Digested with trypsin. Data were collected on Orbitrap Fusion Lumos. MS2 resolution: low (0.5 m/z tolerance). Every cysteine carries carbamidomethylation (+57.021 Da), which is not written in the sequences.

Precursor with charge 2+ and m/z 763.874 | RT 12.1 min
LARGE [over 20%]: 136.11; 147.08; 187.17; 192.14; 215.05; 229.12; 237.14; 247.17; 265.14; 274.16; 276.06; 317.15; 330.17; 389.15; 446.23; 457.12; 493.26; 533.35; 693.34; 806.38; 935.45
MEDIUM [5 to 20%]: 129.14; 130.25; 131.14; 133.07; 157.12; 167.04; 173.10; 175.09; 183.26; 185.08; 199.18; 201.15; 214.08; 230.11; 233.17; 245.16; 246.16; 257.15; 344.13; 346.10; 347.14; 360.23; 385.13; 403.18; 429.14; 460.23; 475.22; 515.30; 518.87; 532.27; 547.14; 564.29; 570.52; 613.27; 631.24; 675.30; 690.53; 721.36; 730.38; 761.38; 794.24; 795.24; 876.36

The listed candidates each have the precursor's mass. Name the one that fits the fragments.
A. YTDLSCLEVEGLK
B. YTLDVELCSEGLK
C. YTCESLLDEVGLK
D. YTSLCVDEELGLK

The answer is B.

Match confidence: almost certain, 99%
Explained peaks:
147.08  y1
317.15  y3
446.23  y4
533.35  y5
693.34  y6
806.38  y7
935.45  y8
265.14  b2
493.26  b4
721.36  b6
129.14  y1-H2O
515.30  y5-H2O
675.30  y6-H2O
247.17  b2-H2O
360.23  b3-H2O
475.22  b4-H2O
237.14  a2
564.29  a5